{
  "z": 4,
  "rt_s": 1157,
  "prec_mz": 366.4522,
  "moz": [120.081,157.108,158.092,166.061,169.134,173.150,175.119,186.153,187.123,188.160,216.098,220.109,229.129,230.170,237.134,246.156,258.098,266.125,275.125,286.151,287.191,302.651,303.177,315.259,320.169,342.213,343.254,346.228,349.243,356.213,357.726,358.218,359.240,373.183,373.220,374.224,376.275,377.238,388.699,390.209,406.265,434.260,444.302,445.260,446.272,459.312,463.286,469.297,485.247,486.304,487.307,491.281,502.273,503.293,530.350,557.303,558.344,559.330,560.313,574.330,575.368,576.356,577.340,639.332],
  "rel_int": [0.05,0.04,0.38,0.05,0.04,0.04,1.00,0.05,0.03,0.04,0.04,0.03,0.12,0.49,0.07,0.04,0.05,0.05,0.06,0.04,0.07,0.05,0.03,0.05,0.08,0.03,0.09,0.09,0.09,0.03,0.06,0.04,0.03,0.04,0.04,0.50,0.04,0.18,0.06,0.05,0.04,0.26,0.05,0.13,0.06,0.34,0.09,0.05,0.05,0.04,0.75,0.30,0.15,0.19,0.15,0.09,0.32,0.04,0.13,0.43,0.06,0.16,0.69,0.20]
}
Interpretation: [TMT6plex]-FGGPVHHQAQR
Reliability: almost certain
Other possibilities: none
Calculated mass: 1461.7792 Da; Mass error: +0.3 ppm; Cleavages seen: 8 of 10
Fragment annotation:
120.081	imm(F)
157.108	y_1-H2O
158.092	y_1-NH3
175.119	y_1
230.170	whole tag
286.151	y_2-NH3
303.177	y_2
320.169	y_5(2+)
349.243	a_1
377.238	b_1
388.699	y_6(2+)
406.265	a_2
434.260	b_2
463.286	a_3
485.247	y_4-NH3
491.281	b_3
502.273	y_4
639.332	y_5

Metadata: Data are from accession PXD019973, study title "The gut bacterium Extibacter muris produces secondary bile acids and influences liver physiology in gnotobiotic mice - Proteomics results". The origin of the sample is Mus musculus. Mice were colonized from birth with the minimal microbiota Oligo-MM with or without Extibacter muris and fed a low-fat or high-fat diet for eight weeks. Liver proteomes were measured by TMT-labelled untargeted proteomics to assess the effect of E. muris colonization. Experimental condition: material: liver. Digestion enzyme: trypsin. Instrument: Q Exactive HF.